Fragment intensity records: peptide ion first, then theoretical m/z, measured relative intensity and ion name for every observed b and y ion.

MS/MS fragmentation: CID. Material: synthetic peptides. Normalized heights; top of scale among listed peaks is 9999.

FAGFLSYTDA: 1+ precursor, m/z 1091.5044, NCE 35
1) 1002.457=9999 b9
2) 786.382=3999 b7
3) 887.430=2500 b8
4) 536.287=2099 b5
5) 623.319=1600 b6
6) 669.309=1600 y6
7) 873.399=1500 y8
8) 556.225=1000 y5
9) 816.377=900 y7
10) 423.203=500 b4
11) 944.436=200 y9

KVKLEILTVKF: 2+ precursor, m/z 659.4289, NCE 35
1) 1024.677=9999 b9
2) 576.889=7797 b10^2
3) 925.608=2700 b8
4) 824.560=2300 b7
5) 294.181=1899 y2
6) 962.592=1899 y8
7) 545.847=1800 y9^2
8) 1090.687=1700 y9
9) 595.381=1500 y10^2
10) 1189.755=1500 y10
11) 494.297=1200 y4
12) 849.508=1200 y7
13) 711.476=1100 b6
14) 512.842=1000 b9^2
15) 598.392=1000 b5
16) 720.465=1000 y6
17) 228.171=900 b2
18) 607.381=900 y5
19) 469.350=600 b4
20) 393.250=500 y3
21) 356.266=400 b3
22) 463.308=300 b8^2
23) 412.784=100 b7^2

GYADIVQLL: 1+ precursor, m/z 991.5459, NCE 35
1) 860.451=9999 b8
2) 747.367=3100 b7
3) 619.309=1600 b6
4) 520.240=1100 b5
5) 472.313=600 y4
6) 407.156=300 b4
7) 771.461=300 y7
8) 373.245=200 y3
9) 585.397=200 y5

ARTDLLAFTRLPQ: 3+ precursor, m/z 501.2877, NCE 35
1) 629.867=9999 b11^2
2) 444.751=9198 b8^2
3) 473.279=4699 y8^2
4) 244.129=1999 y2
5) 573.325=1899 b10^2
6) 371.216=1800 b7^2
7) 381.219=1600 y6^2
8) 614.362=1600 y5
9) 416.737=1400 y7^2
10) 670.388=1400 b6
11) 741.425=1400 b7
12) 495.274=1300 b9^2
13) 761.430=1200 y6
14) 357.213=1000 y3
15) 557.304=700 b5
16) 335.698=600 b6^2
17) 513.314=600 y4
18) 832.468=400 y7
19) 637.859=200 y11^2
20) 678.393=200 b12^2
21) 888.494=200 b8
22) 307.685=100 y5^2
23) 329.193=100 b3
24) 529.821=100 y9^2

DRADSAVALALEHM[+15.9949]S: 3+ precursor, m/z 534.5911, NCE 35
1) 485.751=9999 b10^2
2) 450.233=6000 b9^2
3) 675.344=4699 b13^2
4) 519.187=4299 y4
5) 632.271=3899 y5
6) 703.308=2700 y6
7) 786.374=2199 b8
8) 393.691=2099 b8^2
9) 390.144=1500 y3
10) 748.862=1500 b14^2
11) 542.293=1200 b11^2
12) 606.815=1000 b12^2
13) 715.337=900 b7
14) 408.700=800 y7^2
15) 970.495=800 b10
16) 253.085=700 y2
17) 743.870=700 y14^2
18) 444.218=600 y8^2
19) 816.392=600 y7
20) 358.172=500 b7^2
21) 616.269=500 b6
22) 899.458=500 b9
23) 316.639=400 y5^2
24) 493.752=400 y9^2
25) 352.158=300 y6^2
26) 458.199=300 b4
27) 887.429=200 y8
28) 272.135=100 b2
29) 343.172=100 b3
30) 545.231=100 b5
31) 630.300=100 y12^2

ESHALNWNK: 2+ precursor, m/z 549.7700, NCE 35
1) 441.733=9999 y7^2
2) 745.399=3181 y6
3) 674.362=2727 y5
4) 485.249=2273 y8^2
5) 561.278=2273 y4
6) 425.178=909 b4
7) 354.141=454 b3
8) 447.235=454 y3
9) 538.262=454 b5
10) 952.427=454 b8

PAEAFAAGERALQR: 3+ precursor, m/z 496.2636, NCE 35
1) 659.847=9999 y12^2
2) 695.365=5600 y13^2
3) 595.325=1500 y11^2
4) 559.807=1400 y10^2
5) 486.273=800 y9^2
6) 169.097=700 b2
7) 298.140=500 b3
8) 369.177=300 b4
9) 450.754=300 y8^2
10) 487.299=300 y4
11) 415.236=200 y7^2
12) 322.204=100 y5^2

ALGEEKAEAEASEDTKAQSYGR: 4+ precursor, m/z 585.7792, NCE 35
1) 719.329=9999 y20^3
2) 621.291=2500 y11^2
3) 550.267=1400 b11^2
4) 513.254=1300 y9^2
5) 657.308=1100 y18^3
6) 577.775=700 y10^2
7) 514.748=600 b10^2
8) 656.810=600 y12^2
9) 455.741=500 y8^2
10) 658.304=500 b13^2
11) 571.596=400 y16^3
12) 649.304=400 b19^3
13) 721.331=400 y13^2
14) 414.709=300 b8^2
15) 438.209=300 y12^3
16) 700.322=300 y19^3
17) 756.850=300 y14^2
18) 185.128=200 b2
19) 450.227=200 b9^2
20) 482.236=200 y4
21) 504.902=200 y14^3
22) 553.928=200 b16^3
23) 715.818=200 b14^2
24) 828.410=200 b8
25) 830.389=200 b16^2
26) 899.447=200 b9
27) 1028.490=200 b10
28) 620.294=100 b18^3

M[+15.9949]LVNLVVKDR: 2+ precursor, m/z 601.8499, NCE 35
1) 843.505=9999 y7
2) 517.309=6152 y4
3) 616.378=5385 y5
4) 942.573=5385 y8
5) 360.195=4614 b3
6) 261.127=3845 b2
7) 418.241=3076 y3
8) 471.790=3076 y8^2
9) 587.322=3076 b5
10) 729.462=3076 y6
11) 1028.581=3076 b9
12) 474.238=2307 b4
13) 175.119=1538 y1
14) 290.146=1538 y2
15) 528.332=1538 y9^2
16) 686.391=1538 b6
17) 785.459=769 b7

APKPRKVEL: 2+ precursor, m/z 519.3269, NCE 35
1) 435.282=9999 y7^2
2) 741.462=9901 y6
3) 453.780=7001 b8^2
4) 483.808=6699 y8^2
5) 869.557=1899 y7
6) 389.258=1500 b7^2
7) 777.509=1500 b7
8) 488.308=1300 y4
9) 297.192=1100 b3
10) 169.097=600 b2
11) 678.441=600 b6
12) 261.145=200 y2
13) 339.724=200 b6^2
14) 371.235=200 y6^2
15) 394.245=200 b4
16) 550.346=200 b5
17) 644.409=200 y5

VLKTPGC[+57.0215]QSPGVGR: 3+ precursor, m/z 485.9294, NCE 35
1) 622.314=9999 y12^2
2) 678.856=1400 y13^2
3) 572.315=1200 y6
4) 213.160=1100 b2
5) 243.145=800 y5^2
6) 442.302=700 b4
7) 558.267=700 y11^2
8) 507.743=600 y10^2
9) 388.230=500 y4
10) 341.255=300 b3
11) 378.707=300 b7^2
12) 700.374=300 y7
13) 971.498=300 b9
14) 286.661=200 y6^2
15) 756.407=200 b7
16) 232.140=100 y2
17) 350.690=100 y7^2
18) 430.706=100 y8^2